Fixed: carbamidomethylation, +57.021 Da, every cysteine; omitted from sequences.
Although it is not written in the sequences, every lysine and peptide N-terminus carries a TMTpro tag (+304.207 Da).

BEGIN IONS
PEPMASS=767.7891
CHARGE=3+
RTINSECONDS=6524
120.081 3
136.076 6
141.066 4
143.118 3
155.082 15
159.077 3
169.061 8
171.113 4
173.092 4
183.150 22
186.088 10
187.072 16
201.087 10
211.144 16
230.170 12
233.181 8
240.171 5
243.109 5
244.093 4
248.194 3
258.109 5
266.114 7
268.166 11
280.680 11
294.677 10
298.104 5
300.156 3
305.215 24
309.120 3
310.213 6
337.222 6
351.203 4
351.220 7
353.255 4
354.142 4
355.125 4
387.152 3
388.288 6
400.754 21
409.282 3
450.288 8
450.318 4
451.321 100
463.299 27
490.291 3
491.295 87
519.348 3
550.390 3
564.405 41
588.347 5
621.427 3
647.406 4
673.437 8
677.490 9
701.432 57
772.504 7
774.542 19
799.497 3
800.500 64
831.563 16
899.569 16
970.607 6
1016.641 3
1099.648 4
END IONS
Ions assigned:
* 451.321 = y1
* 491.295 = b1
* 800.500 = b4
* 701.432 = b3
* 564.405 = y2
* 463.299 = a1
* 305.215 = tag ion
* 183.150 = internal-PI-CO
* 774.542 = y4
* 831.563 = y5
* 899.569 = b5
* 187.072 = internal-EG
* 211.144 = internal-PI
* 155.082 = internal-GP
* 268.166 = internal-GPL
* 186.088 = internal-GQ
* 201.087 = internal-AE
* 677.490 = y3
* 673.437 = a3
* 169.061 = internal-EG-H2O
* 772.504 = a4
* 310.213 = internal-PIV
* 970.607 = b6
* 243.109 = internal-GQG
* 258.109 = internal-AEG
* 588.347 = b2
* 244.093 = internal-GEG
* 171.113 = internal-VA
* 173.092 = internal-AE-CO
* 1099.648 = b7
* 143.118 = internal-VA-CO
* 159.077 = internal-EG-CO
* 1016.641 = y7
* 300.156 = internal-VAE
* 409.282 = internal-PIVV
* 387.152 = internal-AEGE
Best match: WPIVVAEGEGQGPLIK (prob. 99%)
Molecular formula: C95[13C]14H175N21[15N]4O28; Intensity explained: 80%; Backbone bonds with an ion: 13 of 15; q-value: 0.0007; Organism: Rattus norvegicus; Observed mass: 2300.345 Da; Residues the ladder does not order: G8-E9, G10-Q11

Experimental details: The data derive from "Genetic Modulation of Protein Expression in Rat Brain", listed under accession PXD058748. Organism of origin: Rattus norvegicus. The sample: material: whole brain. Proteolysis: trypsin. Data were collected with HCD fragmentation on Orbitrap Fusion.